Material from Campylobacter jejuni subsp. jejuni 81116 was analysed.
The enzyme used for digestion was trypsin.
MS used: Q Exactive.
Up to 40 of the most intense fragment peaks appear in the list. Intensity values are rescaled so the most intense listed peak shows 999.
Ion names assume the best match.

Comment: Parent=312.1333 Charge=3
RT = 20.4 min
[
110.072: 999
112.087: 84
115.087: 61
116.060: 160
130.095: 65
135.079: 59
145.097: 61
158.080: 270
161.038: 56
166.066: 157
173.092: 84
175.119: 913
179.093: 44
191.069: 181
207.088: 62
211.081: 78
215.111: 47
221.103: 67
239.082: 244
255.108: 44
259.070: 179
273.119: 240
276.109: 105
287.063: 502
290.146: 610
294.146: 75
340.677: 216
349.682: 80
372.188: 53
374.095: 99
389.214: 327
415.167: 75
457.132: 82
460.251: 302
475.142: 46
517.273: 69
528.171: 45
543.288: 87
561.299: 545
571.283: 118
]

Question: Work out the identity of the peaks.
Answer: {"y1 +R": 175.12, "y2 +D": 290.15, "y3 +V": 389.21, "y4 +A": 460.25, "y5 +T": 561.30, "y6++ +H": 349.68, "b3 +SC[+45.9877]H": 374.10, "b4 +T": 475.14, "y2-NH3": 273.12, "y3-NH3": 372.19, "y5-H2O": 543.29, "y6-H2O++": 340.68, "b4-H2O": 457.13, "b5-H2O": 528.17, "internal TA-CO": 145.10, "internal TA": 173.09, "internal C[+45.9877]H-CO": 259.07, "internal C[+45.9877]H": 287.06, "immonium H": 110.07, "immonium R-NH3": 112.09}

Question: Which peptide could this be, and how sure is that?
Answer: SC[+45.9877]HTAVDR (prob. 99%)